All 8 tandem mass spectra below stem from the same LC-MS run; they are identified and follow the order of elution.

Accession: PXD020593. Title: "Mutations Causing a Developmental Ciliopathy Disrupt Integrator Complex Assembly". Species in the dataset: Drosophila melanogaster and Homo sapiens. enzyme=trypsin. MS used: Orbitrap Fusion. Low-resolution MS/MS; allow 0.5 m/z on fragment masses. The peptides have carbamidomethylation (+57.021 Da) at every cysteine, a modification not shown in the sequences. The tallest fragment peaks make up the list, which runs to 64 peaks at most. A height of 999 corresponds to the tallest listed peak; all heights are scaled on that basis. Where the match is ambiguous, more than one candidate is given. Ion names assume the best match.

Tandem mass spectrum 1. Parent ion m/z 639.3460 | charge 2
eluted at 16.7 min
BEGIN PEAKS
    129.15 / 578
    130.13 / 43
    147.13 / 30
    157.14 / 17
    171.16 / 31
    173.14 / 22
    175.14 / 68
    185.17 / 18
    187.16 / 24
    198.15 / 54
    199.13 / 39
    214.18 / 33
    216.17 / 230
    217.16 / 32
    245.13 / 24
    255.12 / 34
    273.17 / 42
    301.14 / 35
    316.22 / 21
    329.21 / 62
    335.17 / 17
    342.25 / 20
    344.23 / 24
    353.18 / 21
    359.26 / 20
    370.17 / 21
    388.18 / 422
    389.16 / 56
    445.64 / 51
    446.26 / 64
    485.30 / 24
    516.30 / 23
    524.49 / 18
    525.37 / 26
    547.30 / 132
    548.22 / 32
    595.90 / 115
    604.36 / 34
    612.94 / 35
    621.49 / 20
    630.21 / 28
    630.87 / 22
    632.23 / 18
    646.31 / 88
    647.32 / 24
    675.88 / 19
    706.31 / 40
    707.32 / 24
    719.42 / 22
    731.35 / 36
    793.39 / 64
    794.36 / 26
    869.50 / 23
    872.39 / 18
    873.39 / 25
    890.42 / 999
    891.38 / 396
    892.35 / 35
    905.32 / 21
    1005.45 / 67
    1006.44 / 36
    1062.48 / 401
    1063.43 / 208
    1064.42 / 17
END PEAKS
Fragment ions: 157.14 y(1)-H2O+; 175.14 y(1)+; 198.15 b(2)-H2O+; 216.17 b(2)+; 245.13 a(3)+; 255.12 b(3)-H2O+; 273.17 b(3)+; 342.25 y(3)-NH3+; 359.26 y(3)+; 370.17 b(4)-H2O+; 388.18 b(4)+; 389.16 b(4)+ M+1; 446.26 y(4)+; 485.30 b(5)+; 547.30 y(5)+; 548.22 y(5)+ M+1; 595.90 y(11)++; 632.23 b(6)+; 646.31 y(6)+; 647.32 y(6)+ M+1; 731.35 b(7)+; 793.39 y(7)+; 794.36 y(7)+ M+1; 873.39 y(8)-NH3+; 890.42 y(8)+; 891.38 y(8)+ M+1; 1005.45 y(9)+; 1006.44 y(9)+ M+1; 1062.48 y(10)+; 1063.43 y(10)+ M+1
Ranking:
- SKGDPFVTSALR (confidence 0.99)
Observed mass: 1276.677 Da

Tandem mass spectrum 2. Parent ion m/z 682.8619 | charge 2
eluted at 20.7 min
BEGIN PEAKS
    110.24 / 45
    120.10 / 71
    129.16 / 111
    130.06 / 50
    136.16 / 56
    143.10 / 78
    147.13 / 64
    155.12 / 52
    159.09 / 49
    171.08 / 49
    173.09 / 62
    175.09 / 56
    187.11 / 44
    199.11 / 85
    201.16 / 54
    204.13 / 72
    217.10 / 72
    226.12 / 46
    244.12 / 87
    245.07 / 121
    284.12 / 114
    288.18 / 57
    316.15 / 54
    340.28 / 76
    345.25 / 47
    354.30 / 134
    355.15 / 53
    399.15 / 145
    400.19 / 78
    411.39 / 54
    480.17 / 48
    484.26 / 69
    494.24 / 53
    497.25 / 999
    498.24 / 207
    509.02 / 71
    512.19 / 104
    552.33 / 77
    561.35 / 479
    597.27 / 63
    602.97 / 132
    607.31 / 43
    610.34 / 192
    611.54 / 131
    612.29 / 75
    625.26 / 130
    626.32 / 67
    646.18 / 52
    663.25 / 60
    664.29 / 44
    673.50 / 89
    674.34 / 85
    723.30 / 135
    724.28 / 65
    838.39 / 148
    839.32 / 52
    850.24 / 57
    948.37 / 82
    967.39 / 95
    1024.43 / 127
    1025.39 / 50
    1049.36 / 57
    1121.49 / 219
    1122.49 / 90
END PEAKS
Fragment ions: 143.10 b(2)+; 175.09 y(1)+; 226.12 b(3)-H2O+; 244.12 b(3)+; 400.19 y(4)+; 480.17 y(5)-NH3+; 484.26 y(9)++; 497.25 y(5)+; 498.24 y(5)+ M+1; 561.35 y(11)++; 602.97 y(12)-H2O++; 610.34 y(6)+; 723.30 y(7)+; 724.28 y(7)+ M+1; 838.39 y(8)+; 839.32 y(8)+ M+1; 967.39 y(9)+; 1024.43 y(10)+; 1025.39 y(10)+ M+1; 1121.49 y(11)+; 1122.49 y(11)+ M+1
Ranking:
- AATPGEDLLPPAGR (confidence 0.99)
Observed mass: 1363.709 Da

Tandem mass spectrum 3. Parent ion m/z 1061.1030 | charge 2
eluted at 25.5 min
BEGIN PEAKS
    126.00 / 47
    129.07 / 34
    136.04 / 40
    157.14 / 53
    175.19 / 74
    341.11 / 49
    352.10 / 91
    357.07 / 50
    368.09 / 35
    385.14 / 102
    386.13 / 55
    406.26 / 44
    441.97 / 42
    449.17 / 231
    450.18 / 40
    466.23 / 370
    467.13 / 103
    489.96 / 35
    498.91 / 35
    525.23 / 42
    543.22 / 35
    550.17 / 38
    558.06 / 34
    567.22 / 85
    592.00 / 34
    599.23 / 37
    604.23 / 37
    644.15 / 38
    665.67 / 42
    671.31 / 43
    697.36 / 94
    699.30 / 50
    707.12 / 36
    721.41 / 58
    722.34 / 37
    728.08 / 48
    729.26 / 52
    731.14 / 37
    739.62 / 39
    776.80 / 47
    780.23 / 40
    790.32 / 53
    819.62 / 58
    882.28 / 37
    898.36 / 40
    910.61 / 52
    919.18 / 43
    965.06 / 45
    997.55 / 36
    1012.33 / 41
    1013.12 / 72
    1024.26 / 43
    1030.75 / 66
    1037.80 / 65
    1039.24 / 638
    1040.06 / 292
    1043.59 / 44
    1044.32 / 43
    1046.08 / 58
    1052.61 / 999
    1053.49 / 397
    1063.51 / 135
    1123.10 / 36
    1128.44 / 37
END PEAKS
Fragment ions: 129.07 a(1)+; 157.14 y(1)-H2O+; 175.19 y(1)+; 352.10 y(3)-NH3+; 357.07 a(3)+; 368.09 b(3)-NH3+; 385.14 b(3)+; 449.17 y(4)-NH3+; 450.18 y(4)-NH3+ M+1; 466.23 y(4)+; 467.13 y(4)+ M+1; 543.22 a(5)+; 550.17 y(5)-NH3+; 567.22 y(5)+; 671.31 a(6)+; 699.30 b(6)+; 882.28 b(8)-NH3+
Ranking:
- RVESVQLSLTSQLITPPPR (confidence 0.90)
Observed mass: 2120.191 Da

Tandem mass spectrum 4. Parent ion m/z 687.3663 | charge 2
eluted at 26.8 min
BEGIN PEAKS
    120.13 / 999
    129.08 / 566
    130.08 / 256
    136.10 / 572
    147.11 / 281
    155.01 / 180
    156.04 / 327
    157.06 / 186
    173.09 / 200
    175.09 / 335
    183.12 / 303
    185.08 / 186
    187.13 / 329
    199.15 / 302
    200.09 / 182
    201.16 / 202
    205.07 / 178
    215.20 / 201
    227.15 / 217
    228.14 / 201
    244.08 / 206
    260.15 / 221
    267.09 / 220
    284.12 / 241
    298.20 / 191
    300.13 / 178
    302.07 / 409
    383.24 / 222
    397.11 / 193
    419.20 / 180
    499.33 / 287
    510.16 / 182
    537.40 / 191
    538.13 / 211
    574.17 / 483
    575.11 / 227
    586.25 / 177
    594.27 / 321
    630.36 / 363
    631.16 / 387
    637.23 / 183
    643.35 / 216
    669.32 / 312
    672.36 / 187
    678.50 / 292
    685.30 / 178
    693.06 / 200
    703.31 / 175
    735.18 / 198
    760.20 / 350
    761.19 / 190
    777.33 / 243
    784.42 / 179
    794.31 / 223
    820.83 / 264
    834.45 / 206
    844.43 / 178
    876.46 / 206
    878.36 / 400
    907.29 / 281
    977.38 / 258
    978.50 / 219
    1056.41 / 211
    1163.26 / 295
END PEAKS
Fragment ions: 120.13 immonium F; 175.09 y(1)+; 183.12 a(2)+; 397.11 b(4)+; 499.33 y(4)+; 630.36 y(5)+; 631.16 y(11)++; 678.50 parent-H2O++; 777.33 y(6)+; 878.36 y(7)+; 977.38 y(8)+
Ranking:
- LPGEVTFMPLNR (confidence 0.99)
Observed mass: 1372.718 Da

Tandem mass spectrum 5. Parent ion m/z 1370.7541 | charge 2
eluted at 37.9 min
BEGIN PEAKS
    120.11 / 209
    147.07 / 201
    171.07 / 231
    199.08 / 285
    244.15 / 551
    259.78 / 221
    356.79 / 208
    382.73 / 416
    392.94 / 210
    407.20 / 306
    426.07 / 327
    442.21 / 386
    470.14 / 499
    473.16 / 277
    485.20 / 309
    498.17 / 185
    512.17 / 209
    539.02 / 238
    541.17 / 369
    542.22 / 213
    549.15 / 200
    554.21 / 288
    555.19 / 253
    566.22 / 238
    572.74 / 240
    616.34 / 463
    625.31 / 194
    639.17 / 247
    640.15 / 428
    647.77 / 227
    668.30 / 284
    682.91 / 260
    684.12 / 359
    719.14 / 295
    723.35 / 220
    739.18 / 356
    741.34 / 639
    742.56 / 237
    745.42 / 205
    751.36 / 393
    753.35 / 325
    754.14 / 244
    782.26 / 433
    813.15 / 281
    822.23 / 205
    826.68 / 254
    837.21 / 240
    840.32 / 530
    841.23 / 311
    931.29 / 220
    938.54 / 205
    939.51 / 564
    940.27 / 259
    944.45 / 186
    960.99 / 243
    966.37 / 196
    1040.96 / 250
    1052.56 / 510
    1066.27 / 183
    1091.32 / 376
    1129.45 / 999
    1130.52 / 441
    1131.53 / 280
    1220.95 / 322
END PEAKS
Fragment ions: 147.07 y(1)+; 171.07 a(2)+; 199.08 b(2)+; 498.17 b(5)+; 616.34 y(5)+; 741.34 a(8)+; 745.42 y(6)+; 751.36 b(8)-H2O+; 822.23 b(9)-H2O+; 840.32 b(9)+; 841.23 b(9)+ M+1; 939.51 b(10)+; 1052.56 b(11)+
Ranking:
- TPTPTTGLAVISANTVGSLLTEENLIK (confidence 0.90)
Observed mass: 2739.494 Da

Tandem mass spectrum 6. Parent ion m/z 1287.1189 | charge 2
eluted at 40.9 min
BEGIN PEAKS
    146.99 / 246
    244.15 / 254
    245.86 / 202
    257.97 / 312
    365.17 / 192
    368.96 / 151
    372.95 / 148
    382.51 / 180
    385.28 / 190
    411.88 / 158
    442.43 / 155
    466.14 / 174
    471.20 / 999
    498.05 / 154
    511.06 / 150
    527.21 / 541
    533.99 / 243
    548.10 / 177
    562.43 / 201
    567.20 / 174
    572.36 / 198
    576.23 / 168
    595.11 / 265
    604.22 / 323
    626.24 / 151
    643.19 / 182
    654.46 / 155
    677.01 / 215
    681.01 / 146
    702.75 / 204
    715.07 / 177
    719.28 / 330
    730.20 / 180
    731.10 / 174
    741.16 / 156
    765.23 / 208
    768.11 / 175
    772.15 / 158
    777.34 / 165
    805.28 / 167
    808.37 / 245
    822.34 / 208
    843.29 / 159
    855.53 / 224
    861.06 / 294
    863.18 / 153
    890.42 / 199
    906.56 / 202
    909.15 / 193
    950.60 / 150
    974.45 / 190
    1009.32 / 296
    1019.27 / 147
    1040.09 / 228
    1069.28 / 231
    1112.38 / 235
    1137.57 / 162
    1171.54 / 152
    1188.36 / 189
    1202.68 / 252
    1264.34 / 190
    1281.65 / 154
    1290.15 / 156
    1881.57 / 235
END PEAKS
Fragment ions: 245.86 y(2)+; 471.20 y(4)+; 643.19 y(6)+; 730.20 y(7)+; 843.29 y(8)+; 1019.27 b(9)+; 1264.34 y(11)-NH3+ or a(11)+; 1881.57 y(16)+
Ranking:
- IFNSMVDIVCLCMFLSATPQAR (confidence 0.90)
Observed mass: 2572.223 Da

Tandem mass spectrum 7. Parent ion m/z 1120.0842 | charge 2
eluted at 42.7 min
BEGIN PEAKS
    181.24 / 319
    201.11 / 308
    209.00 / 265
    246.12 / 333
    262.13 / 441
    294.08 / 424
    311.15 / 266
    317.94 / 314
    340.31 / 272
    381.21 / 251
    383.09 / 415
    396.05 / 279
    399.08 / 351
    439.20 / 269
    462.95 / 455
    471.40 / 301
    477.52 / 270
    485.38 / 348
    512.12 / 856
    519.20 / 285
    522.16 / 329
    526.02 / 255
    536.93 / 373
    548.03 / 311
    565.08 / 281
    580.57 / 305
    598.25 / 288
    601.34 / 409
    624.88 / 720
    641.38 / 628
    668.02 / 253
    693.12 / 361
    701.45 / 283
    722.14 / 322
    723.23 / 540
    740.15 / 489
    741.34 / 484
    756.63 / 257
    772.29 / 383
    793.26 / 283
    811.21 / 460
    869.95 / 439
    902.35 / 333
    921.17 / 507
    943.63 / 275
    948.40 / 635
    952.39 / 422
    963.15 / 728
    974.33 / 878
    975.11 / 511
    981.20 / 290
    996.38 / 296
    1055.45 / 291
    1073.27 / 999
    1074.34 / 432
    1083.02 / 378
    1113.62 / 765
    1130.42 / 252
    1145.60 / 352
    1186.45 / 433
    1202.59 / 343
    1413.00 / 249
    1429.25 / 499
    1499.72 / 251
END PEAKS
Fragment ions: 262.13 y(2)+; 294.08 b(3)-H2O+; 381.21 b(4)-H2O+; 399.08 b(4)+; 512.12 y(4)+ or b(5)+; 641.38 b(6)+; 740.15 b(7)+; 772.29 y(6)+; 793.26 b(8)-H2O+; 811.21 b(8)+; 921.17 y(16)++ or b(9)-H2O+; 974.33 y(8)+; 1055.45 y(9)-H2O+; 1073.27 y(9)+; 1074.34 y(9)+ M+1; 1186.45 y(10)+; 1499.72 y(13)+
Ranking:
- TPLSLEVAQNIVSDFISYSR (confidence 0.99)
Observed mass: 2238.154 Da

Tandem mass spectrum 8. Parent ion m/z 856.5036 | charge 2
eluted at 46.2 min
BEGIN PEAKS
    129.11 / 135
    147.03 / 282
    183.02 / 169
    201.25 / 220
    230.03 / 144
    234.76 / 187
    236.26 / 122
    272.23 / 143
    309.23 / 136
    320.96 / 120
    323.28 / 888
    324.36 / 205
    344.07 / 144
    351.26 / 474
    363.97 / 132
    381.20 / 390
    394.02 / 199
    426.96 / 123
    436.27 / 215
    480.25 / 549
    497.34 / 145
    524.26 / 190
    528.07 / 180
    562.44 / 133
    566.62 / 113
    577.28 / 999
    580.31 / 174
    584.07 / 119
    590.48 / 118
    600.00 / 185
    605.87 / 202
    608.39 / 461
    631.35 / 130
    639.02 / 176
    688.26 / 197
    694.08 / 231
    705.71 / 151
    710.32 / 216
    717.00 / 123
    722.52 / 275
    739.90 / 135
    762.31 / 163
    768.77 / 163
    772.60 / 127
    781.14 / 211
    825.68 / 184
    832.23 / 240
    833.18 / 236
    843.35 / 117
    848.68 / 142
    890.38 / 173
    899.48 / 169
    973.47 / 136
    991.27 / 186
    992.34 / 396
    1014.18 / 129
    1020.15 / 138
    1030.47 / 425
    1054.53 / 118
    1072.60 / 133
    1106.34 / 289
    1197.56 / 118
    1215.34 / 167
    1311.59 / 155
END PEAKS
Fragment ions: 129.11 y(1)-H2O+; 147.03 y(1)+; 608.39 y(5)+; 762.31 b(7)+; 890.38 b(8)+; 973.47 b(9)-H2O+
Ranking:
- SVSILVYKTLNTVFK (confidence 0.90)
Observed mass: 1710.993 Da